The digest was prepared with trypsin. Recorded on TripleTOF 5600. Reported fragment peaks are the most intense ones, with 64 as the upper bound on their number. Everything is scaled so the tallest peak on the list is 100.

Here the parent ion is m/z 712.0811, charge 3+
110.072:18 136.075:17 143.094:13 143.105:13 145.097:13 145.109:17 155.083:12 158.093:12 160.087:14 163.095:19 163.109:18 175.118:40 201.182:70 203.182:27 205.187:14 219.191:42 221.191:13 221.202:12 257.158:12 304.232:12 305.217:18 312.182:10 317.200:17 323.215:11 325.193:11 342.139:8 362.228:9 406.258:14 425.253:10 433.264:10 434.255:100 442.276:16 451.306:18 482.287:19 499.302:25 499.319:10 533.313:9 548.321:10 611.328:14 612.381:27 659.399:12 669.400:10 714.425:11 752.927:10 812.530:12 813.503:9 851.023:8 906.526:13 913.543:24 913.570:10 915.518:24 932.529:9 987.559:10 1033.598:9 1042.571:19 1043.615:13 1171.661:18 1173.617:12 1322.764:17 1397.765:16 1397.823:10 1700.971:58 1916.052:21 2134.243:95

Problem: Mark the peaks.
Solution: 158.093 = y1-NH3; 175.118 = y1; 257.158 = y2-NH3; 406.258 = a1; 425.253 = y4-NH3; 434.255 = b1; 442.276 = y4; 499.302 = y5; 612.381 = y6; 659.399 = int. PK[+304.2054]E; 752.927 = b8-H2O++; 913.543 = y9; 1042.571 = y10; 1700.971 = y13

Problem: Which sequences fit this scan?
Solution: [+304.2054]-EPK[+304.2054]EETVTLGPAVR
Probability correct: 0.99

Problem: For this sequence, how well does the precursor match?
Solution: Compared with the calculated m/z (712.0824), the error amounts to -1.9 ppm.

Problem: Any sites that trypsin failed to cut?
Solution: No cut occurred after K3, so the count is 1.